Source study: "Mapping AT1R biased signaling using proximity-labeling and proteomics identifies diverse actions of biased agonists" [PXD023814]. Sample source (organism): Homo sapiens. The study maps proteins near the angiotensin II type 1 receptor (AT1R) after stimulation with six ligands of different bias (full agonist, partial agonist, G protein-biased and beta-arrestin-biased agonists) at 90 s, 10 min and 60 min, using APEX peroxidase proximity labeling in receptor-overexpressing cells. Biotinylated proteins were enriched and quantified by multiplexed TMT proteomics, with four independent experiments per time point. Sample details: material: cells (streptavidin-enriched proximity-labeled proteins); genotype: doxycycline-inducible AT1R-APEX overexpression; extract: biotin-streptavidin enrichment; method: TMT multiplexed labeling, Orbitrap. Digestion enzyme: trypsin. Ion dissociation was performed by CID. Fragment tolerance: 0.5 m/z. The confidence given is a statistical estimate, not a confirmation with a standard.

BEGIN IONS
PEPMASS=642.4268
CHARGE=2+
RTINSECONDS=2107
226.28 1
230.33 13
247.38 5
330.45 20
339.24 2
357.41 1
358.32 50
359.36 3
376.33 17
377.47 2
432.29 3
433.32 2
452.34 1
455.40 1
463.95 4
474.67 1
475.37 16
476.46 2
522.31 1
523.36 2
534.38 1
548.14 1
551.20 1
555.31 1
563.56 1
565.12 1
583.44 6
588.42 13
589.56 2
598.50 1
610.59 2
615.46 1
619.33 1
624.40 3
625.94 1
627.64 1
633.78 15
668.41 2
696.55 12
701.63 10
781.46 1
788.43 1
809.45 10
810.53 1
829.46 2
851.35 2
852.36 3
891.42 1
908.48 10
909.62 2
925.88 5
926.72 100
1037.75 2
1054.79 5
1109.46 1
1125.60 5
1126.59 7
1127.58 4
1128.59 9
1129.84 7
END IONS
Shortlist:
- [+229.1629]-QPQLIVK[+229.1629]	0.98
Formula: C54[13C]8H108N12[15N]2O14 | Monoisotopic mass: 1282.8379 Da | Precursor mass error: +0.9 ppm | Explained intensity: 69% | Backbone bonds with an ion: 5 of 6
Ion assignments:
* 376.33 = y1
* 475.37 = y2
* 588.42 = y3
* 701.63 = y4
* 926.72 = y6
* 463.95 = y6++
* 358.32 = b1
* 583.44 = b3
* 696.55 = b4
* 809.45 = b5
* 330.45 = a1
* 633.78 = parent-H2O++
* 377.47 = y1 isotope
* 476.46 = y2 isotope
* 589.56 = y3 isotope
* 810.53 = b5 isotope